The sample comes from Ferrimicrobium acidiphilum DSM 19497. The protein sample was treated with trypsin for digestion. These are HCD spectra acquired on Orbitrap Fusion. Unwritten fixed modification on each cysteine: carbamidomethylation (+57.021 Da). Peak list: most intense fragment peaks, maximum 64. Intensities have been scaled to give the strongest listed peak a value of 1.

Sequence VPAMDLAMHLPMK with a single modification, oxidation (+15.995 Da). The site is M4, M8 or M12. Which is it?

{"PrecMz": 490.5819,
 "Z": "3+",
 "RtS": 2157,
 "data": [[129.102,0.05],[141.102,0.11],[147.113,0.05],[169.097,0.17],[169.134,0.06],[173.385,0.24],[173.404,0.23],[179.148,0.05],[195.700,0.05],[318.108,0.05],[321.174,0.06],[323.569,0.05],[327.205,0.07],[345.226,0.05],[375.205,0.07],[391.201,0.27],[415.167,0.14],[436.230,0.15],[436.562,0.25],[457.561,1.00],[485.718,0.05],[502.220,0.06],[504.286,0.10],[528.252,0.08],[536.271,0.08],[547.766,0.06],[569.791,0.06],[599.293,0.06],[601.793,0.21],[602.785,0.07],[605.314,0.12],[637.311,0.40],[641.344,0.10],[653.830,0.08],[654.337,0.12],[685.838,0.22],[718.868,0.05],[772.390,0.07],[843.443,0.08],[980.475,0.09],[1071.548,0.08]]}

Modification at M12 explains y3 at 391.201, y4 at 504.286 and y5 at 641.344; modification at M8 does not. The modification must be on M12, not on M4, to fit y3 at 391.201, y4 at 504.286 and y5 at 641.344. M12 bears the modification, and the peptide is VPAMDLAMHLPM[Oxidation]K.

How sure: confident
Identified fragments: 457.56: y12+++, 637.31: y11++, 391.20: y3, 685.84: y12++, 601.79: y10++, 415.17: int(PAMD), 605.31: y11-CH4SO++, 504.29: y4, 641.34: y5, 1071.55: y9, 528.25: int(PAMDL), 536.27: y9++, 772.39: y6, 327.21: y3-CH4SO, 321.17: y5++, 169.13: a2, 569.79: y10-CH4SO++, 129.10: y1-H2O, 147.11: y1